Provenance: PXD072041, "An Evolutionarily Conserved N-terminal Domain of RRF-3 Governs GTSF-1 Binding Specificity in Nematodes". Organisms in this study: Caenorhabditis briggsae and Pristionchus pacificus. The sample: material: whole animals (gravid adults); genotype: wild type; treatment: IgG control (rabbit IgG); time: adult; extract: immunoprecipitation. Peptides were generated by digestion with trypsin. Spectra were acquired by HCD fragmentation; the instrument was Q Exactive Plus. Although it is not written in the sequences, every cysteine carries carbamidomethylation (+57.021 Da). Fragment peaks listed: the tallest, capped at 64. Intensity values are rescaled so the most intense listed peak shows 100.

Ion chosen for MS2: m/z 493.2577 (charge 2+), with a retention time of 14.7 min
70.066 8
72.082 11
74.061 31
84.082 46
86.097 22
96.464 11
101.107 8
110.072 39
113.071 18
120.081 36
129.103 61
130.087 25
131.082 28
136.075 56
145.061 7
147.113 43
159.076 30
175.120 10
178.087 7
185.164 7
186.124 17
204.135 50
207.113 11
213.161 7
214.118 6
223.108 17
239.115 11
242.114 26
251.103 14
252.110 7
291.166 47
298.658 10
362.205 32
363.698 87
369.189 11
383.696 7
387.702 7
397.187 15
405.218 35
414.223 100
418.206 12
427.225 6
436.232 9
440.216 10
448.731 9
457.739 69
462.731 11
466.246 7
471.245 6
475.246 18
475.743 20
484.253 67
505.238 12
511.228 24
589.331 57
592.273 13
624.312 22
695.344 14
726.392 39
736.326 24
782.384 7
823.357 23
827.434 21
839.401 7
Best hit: ASTHNIASGK
Certainty: 99%
Close rivals: none
PTMs: none
Precursor mass error: +2.0 ppm
Intensity explained: 73%
Bonds covered: 9 of 9
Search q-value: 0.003
Protein match: Vdac-1 (WBGene00091110, A0A2A6BH84)
Species: Pristionchus pacificus
Measured neutral mass: 984.501 Da
Order taken from the database: none
Identified fragments: 74.06 immonium T | 84.08 immonium K-17 | 86.10 immonium L/I | 101.11 immonium K | 110.07 immonium H | 129.10 y1-18 | 130.09 y1-17 | 131.08 a2 | 145.06 SG internal | 147.11 y1 | 159.08 b2 | 186.12 y2-18 | 204.14 y2 | 239.12 TH internal | 242.11 b3-18 | 252.11 HN internal | 291.17 y3 | 362.21 y4 | 363.70 y7^2+ | 369.19 a4 | 397.19 b4 | 405.22 y8-18^2+ | 414.22 y8^2+ | 436.23 HNIA internal | 448.73 y9-18^2+ | 457.74 y9^2+ | 484.25 parent-18^2+ | 511.23 b5 | 589.33 y6 | 624.31 b6 | 695.34 b7 | 726.39 y7 | 782.38 b8 | 827.43 y8 | 839.40 b9